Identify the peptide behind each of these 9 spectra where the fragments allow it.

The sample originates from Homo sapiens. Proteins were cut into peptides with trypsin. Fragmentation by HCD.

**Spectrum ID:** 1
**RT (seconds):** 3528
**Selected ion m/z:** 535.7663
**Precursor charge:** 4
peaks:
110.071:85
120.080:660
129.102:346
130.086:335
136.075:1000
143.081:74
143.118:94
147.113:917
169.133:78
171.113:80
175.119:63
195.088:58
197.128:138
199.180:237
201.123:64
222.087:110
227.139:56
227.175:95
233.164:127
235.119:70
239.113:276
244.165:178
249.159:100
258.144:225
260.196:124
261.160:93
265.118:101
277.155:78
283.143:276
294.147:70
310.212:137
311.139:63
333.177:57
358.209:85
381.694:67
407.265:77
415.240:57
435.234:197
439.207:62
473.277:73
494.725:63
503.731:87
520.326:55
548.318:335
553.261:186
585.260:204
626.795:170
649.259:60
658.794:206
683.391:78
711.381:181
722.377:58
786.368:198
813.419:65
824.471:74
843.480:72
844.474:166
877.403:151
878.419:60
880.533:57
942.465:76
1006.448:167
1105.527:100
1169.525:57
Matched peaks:
* 147.113 = y1 +K
* 244.165 = y2 +P
* 358.209 = y3 +N
* 381.694 = y6^2+ +M(+15.99)KE
* 877.403 = y7 +D
* 439.207 = y7^2+
* 1006.448 = y8 +E
* 503.731 = y8^2+
* 585.260 = y9^2+ +Y
* 658.794 = y10^2+ +F
* 239.113 = b2 +TH
* 435.234 = b4 +PV
* 548.318 = b5 +L
* 711.381 = b6 +Y
* 824.471 = b7 +L
* 129.102 = y1-H2O
* 130.086 = y1-NH3
* 227.139 = y2-NH3
* 494.725 = y8-H2O^2+
* 553.261 = y9-CH4SO^2+
* 626.795 = y10-CH4SO^2+
* 942.465 = y15-H2O^2+
* 520.326 = a5
* 683.391 = a6
* 169.133 = internal-PV-CO
* 197.128 = internal-PV
* 233.164 = internal-LF-CO
* 235.119 = internal-HP
* 249.159 = internal-LY-CO
* 258.144 = internal-KE
* 261.160 = internal-LF
* 277.155 = internal-LY
* 283.143 = internal-FY-CO
* 310.212 = internal-PVL
* 311.139 = internal-FY
* 473.277 = internal-PVLY
* 110.071 = imm H
* 120.080 = imm F
* 136.075 = imm Y
Possible peptides:
- THPVLYLFYEDM(+15.99)KENPK - 99%
Chemical formula: C99H146N22O29S; Backbone bonds with an ion: 12 of 16; Order not fixed by the main ion series: T1-H2, P3-V4, M12-E14

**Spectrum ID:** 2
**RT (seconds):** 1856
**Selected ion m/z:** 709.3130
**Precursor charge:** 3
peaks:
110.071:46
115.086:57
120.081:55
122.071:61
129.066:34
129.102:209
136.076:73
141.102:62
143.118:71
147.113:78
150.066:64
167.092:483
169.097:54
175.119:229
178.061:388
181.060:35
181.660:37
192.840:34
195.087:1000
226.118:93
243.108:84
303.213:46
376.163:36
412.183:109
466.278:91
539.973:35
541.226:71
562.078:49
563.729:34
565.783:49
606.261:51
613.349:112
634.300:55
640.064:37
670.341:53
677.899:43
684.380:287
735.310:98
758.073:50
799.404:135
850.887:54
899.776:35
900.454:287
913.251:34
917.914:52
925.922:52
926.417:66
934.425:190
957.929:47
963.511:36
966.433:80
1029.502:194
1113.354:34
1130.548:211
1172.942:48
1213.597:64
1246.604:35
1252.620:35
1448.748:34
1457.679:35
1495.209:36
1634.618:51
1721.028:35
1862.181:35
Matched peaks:
* 175.119 = y1 +R
* 303.213 = y2 +K
* 466.278 = y3 +Y
* 613.349 = y4 +F
* 684.380 = y5 +A
* 799.404 = y6 +D
* 900.454 = y7 +T
* 1029.502 = y8 +E
* 1130.548 = y9 +T
* 565.783 = y9^2+
* 917.914 = y16^2+
* 966.433 = y17^2+ +P
* 195.087 = b2 +GH
* 606.261 = b7
* 735.310 = b8 +E
* 934.425 = y17-CH4SO^2+
* 957.929 = y17-NH3^2+
* 167.092 = a2
* 129.066 = internal-AG
* 141.102 = internal-PA-CO
* 169.097 = internal-PA
* 226.118 = internal-PAG
* 412.183 = internal-PAGGE
* 541.226 = internal-PAGGEE
* 110.071 = imm H
* 120.081 = imm F
* 136.076 = imm Y
Possible peptides:
- GHPAGGEENM(+15.99)TETDAFYKR - 99%
Chemical formula: C89H132N26O33S; Backbone bonds with an ion: 13 of 18; Protein match: Caspase-6 (CASP6, P55212); Order not fixed by the main ion series: G1-H2, A4-E7, N9-M10

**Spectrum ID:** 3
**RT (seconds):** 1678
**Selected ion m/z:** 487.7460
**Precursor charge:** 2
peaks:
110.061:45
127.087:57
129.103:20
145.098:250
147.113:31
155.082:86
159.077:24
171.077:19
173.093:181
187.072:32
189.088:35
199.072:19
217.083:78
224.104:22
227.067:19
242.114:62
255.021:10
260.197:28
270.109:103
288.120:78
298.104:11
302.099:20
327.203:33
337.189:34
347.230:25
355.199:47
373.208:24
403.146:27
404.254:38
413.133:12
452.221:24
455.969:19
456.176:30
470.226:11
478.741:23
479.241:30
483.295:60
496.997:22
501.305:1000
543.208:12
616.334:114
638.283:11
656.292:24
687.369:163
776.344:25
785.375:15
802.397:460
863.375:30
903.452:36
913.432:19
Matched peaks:
* 147.113 = y1 +K
* 260.197 = y2 +L
* 347.230 = y3 +S
* 404.254 = y4 +G
* 501.305 = y5 +P
* 616.334 = y6 +D
* 687.369 = y7 +A
* 802.397 = y8 +D
* 903.452 = y9 +T
* 173.093 = b2 +AT
* 288.120 = b3 +D
* 129.103 = y1-H2O
* 483.295 = y5-H2O
* 785.375 = y8-NH3
* 155.082 = b2-H2O
* 270.109 = b3-H2O
* 456.176 = b5-H2O
* 145.098 = a2
* 478.741 = precursor-H2O^2+
* 159.077 = internal-DA-CO
* 187.072 = internal-DA
* 189.088 = internal-TD-CO
* 199.072 = internal-TD-H2O
* 217.083 = internal-TD
* 224.104 = internal-PGS-H2O
* 242.114 = internal-PGS
* 302.099 = internal-DAD
* 355.199 = internal-PGSL
* 403.146 = internal-TDAD
Possible peptides:
- ATDADPGSLK - 99%
Chemical formula: C40H67N11O17; Backbone bonds with an ion: 9 of 9; Protein match: Uncharacterized protein C3orf62 (C3orf62, Q6ZUJ4); Order not fixed by the main ion series: none

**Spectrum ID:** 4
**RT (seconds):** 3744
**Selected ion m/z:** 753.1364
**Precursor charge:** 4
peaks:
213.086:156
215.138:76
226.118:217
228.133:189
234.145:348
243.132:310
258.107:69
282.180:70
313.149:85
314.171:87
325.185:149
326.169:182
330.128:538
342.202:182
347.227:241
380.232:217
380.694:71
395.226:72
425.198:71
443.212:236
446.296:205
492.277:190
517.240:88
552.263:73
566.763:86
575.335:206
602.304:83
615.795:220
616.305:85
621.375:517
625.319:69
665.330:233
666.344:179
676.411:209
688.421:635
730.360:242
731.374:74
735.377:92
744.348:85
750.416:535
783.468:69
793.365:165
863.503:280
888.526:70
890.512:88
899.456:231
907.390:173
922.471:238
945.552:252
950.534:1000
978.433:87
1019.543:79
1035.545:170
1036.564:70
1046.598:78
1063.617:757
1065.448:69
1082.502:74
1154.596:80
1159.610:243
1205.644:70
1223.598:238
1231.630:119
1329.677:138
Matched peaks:
* 234.145 = y2 +SK
* 347.227 = y3 +L
* 446.296 = y4 +V
* 575.335 = y5 +E
* 688.421 = y6 +I
* 888.526 = y8 +SI
* 945.552 = y9 +G
* 1046.598 = y10 +T
* 517.240 = b4
* 793.365 = b6 +FE
* 907.390 = b7 +N
* 978.433 = b8 +A
* 1065.448 = b9 +S
* 215.138 = y4-NH3^2+
* 744.348 = b13-H2O^2+
* 313.149 = internal-PQS
* 342.202 = internal-IEV
Possible peptides:
- KIC(+57.02)DFENASKPQSIQESTGSIIEVLSK as its M+1 isotope - 90%
Chemical formula: C129H214N34O46S; Backbone bonds with an ion: 13 of 26; Protein match: Peroxisomal multifunctional enzyme type 2 (HSD17B4, P51659); Order not fixed by the main ion series: K1-D4, F5-E6, K10-S17, S20-I21, S26-K27

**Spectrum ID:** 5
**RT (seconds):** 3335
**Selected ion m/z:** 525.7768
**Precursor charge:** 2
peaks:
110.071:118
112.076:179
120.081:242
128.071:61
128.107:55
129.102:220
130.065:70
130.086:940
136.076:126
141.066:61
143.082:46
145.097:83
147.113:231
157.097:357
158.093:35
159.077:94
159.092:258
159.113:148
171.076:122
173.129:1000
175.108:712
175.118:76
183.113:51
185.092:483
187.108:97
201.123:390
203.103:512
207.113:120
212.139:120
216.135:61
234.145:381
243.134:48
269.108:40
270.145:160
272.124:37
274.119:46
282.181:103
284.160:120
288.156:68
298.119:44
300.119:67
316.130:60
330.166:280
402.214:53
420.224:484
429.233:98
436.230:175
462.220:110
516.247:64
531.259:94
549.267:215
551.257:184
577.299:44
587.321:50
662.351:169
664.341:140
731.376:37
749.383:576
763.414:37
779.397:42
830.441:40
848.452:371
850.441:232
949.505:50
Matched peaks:
* 147.113 = y1 +K
* 234.145 = y2 +S
* 420.224 = y3 +W
* 549.267 = y4 +E
* 662.351 = y5 +L
* 749.383 = y6 +S
* 848.452 = y7 +V
* 949.505 = y8 +T
* 203.103 = b2 +TT
* 129.102 = y1-H2O
* 130.086 = y1-NH3
* 216.135 = y2-H2O
* 402.214 = y3-H2O
* 531.259 = y4-H2O
* 731.376 = y6-H2O
* 830.441 = y7-H2O
* 185.092 = b2-H2O
* 284.160 = b3-H2O
* 175.108 = a2
* 159.113 = internal-VS-CO
* 173.129 = internal-TV-CO
* 183.113 = internal-TV-H2O
* 187.108 = internal-VS
* 201.123 = internal-TV
* 243.134 = internal-LE
* 270.145 = internal-TVS-H2O
* 274.119 = internal-WS
* 288.156 = internal-TVS
* 298.119 = internal-EW-H2O
* 316.130 = internal-EW
* 330.166 = internal-SLE
* 429.233 = internal-VSLE
* 516.247 = internal-SLEW
* 159.092 = imm W
Possible peptides:
- TTVSLEWSK - 99%
Chemical formula: C47H75N11O16; Backbone bonds with an ion: 8 of 8; Protein match: Titin (TTN, Q8WZ42); Order not fixed by the main ion series: none

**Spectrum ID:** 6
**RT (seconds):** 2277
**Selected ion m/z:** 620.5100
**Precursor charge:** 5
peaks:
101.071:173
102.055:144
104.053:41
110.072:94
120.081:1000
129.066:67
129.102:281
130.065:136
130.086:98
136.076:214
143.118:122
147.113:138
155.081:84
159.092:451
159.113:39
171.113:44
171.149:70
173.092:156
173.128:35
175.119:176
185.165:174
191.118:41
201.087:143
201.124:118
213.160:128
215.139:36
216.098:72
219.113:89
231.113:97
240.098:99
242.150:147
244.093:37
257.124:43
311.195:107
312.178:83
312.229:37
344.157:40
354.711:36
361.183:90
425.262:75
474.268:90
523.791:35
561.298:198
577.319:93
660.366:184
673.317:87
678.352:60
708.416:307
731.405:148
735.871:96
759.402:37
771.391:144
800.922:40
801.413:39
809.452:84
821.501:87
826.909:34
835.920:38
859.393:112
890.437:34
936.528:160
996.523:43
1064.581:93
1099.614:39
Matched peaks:
* 175.119 = y1 +R
* 312.178 = y2 +H
* 425.262 = y3 +I
* 311.195 = y5^2+ +PV
* 708.416 = y6 +S
* 354.711 = y6^2+
* 821.501 = y7 +L
* 936.528 = y8 +D
* 1064.581 = y9 +Q
* 678.352 = y12^2+ +GSF
* 735.871 = y13^2+ +D
* 771.391 = y14^2+ +A
* 242.150 = b2 +LQ
* 673.317 = b6
* 859.393 = b7 +W
* 523.791 = y9-H2O^2+
* 826.909 = y15-H2O^2+
* 173.092 = internal-Q(+0.98)A-CO
* 173.128 = internal-LS-CO
* 185.165 = internal-VI-CO
* 201.087 = internal-Q(+0.98)A
* 201.124 = internal-LS
* 213.160 = internal-VI
* 216.098 = internal-SQ
* 244.093 = internal-QD
* 257.124 = internal-QQ
* 344.157 = internal-SQQ
* 101.071 = imm Q
* 102.055 = imm E
* 110.072 = imm H
* 120.081 = imm F
* 159.092 = imm W
Possible peptides:
- LQETSNWLLSQQQ(+0.98)ADGSFQDLSPVIHR - 55%
- LQETSNWLLSQQ(+0.98)QADGSFQDLSPVIHR - 20%
- LQETSNWLLSQ(+0.98)QQADGSFQDLSPVIHR - 20%
- LQETSNWLLSQQQADGSFQDLSPVIHR as its M+1 isotope - 5%
Protein match: Complement C4-B (C4B, P0C0L5)

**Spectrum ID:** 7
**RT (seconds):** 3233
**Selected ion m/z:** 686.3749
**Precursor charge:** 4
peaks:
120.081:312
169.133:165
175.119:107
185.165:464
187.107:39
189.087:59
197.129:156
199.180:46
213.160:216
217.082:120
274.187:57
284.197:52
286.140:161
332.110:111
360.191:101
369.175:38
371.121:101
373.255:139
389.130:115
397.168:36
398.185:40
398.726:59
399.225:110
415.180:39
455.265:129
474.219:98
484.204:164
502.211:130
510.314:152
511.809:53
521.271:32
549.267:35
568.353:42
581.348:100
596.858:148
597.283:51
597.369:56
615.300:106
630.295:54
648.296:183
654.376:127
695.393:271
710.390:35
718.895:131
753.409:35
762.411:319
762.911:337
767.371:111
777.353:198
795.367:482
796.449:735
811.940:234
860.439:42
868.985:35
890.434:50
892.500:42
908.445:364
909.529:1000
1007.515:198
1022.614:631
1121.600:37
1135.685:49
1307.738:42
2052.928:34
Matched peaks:
* 175.119 = y1 +R
* 274.187 = y2 +V
* 373.255 = y3 +V
* 510.314 = y4 +H
* 581.348 = y5 +A
* 695.393 = y6 +N
* 796.449 = y7 +T
* 398.726 = y7^2+
* 909.529 = y8 +I
* 455.265 = y8^2+
* 1022.614 = y9 +I
* 511.809 = y9^2+
* 1135.685 = y10 +L
* 568.353 = y10^2+
* 596.858 = y11^2+ +G
* 1307.738 = y12 +D
* 654.376 = y12^2+
* 718.895 = y13^2+ +E
* 762.411 = y14^2+ +S
* 811.940 = y15^2+ +V
* 213.160 = b2 +LV
* 860.439 = b9
* 1007.515 = b10 +F
* 892.500 = y8-NH3
* 710.390 = y13-NH3^2+
* 753.409 = y14-H2O^2+
* 185.165 = a2
* 169.133 = internal-VP-CO
* 187.107 = internal-VS
* 189.087 = internal-SE-CO
* 197.129 = internal-VP
* 217.082 = internal-SE
* 284.197 = internal-GLI
* 286.140 = internal-DGL
* 332.110 = internal-SED
* 360.191 = internal-PVY
* 389.130 = internal-SEDG
* 399.225 = internal-DGLI
* 415.180 = internal-EDGL
* 120.081 = imm F
* 762.911 = y14^2+ M+1
Possible peptides:
- LVPVYSGSGFIVSEDGLIITNAHVVR - 99%
Chemical formula: C125H200N32O37; Backbone bonds with an ion: 18 of 25; Protein match: Serine protease HTRA4 (HTRA4, P83105); Order not fixed by the main ion series: L1-V2, P3-G9

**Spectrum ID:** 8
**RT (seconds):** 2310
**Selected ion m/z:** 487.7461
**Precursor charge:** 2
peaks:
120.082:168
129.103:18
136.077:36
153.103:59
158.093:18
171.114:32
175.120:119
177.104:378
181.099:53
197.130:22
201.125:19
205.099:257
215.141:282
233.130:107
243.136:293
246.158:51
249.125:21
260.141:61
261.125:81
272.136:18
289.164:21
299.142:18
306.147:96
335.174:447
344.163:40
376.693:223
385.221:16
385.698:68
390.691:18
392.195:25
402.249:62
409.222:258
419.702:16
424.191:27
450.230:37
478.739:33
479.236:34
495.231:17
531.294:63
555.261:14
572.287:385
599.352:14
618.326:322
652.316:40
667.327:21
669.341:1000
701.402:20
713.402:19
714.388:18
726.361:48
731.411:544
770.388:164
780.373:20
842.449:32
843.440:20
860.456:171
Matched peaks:
* 175.120 = y1 +R
* 289.164 = y2 +N
* 402.249 = y3 +L
* 531.294 = y4 +E
* 618.326 = y5 +S
* 731.411 = y6 +I
* 860.456 = y7 +E
* 158.093 = y1-NH3
* 272.136 = y2-NH3
* 385.221 = y3-NH3
* 713.402 = y6-H2O
* 714.388 = y6-NH3
* 842.449 = y7-H2O
* 479.236 = precursor-NH3^2+
Possible peptides:
- (+43.01)-AEISELNR - 90%
Chemical formula: C39H67N13O16; Backbone bonds with an ion: 7 of 7; Protein match: Keratin, type II cytoskeletal 72 (KRT72, Q14CN4); Order not fixed by the main ion series: none

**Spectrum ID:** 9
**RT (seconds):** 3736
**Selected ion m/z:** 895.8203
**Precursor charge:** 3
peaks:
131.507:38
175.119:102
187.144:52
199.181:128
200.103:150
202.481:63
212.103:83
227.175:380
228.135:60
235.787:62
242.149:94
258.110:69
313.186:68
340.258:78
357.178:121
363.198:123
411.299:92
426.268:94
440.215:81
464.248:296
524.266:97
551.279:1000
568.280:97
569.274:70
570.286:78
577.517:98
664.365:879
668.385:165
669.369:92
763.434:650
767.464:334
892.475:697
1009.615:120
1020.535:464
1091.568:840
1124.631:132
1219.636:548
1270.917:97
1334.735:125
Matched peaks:
* 175.119 = y1 +R
* 363.198 = y3 +TS
* 464.248 = y4 +T
* 551.279 = y5 +S
* 664.365 = y6 +L
* 763.434 = y7 +V
* 892.475 = y8 +E
* 1020.535 = y9 +Q
* 1091.568 = y10 +A
* 1219.636 = y11 +Q
* 227.175 = b2 +LL
* 340.258 = b3 +L
* 411.299 = b4 +A
* 767.464 = b7 +QEV
* 1334.735 = b12-H2O
* 199.181 = a2
* 200.103 = internal-AQ
* 228.135 = internal-VQ
* 242.149 = internal-QL
* 258.110 = internal-QE
* 313.186 = internal-LAQ
* 357.178 = internal-QEV
Possible peptides:
- LLLAQEVQLDQTLQAQEVLSTTSR as its M+1 isotope - 90%
Chemical formula: C115H198N32O41; Backbone bonds with an ion: 14 of 23; Protein match: Scavenger receptor class A member 3 (SCARA3, Q6AZY7); Order not fixed by the main ion series: Q5-V7, Q8-L13, T22-S23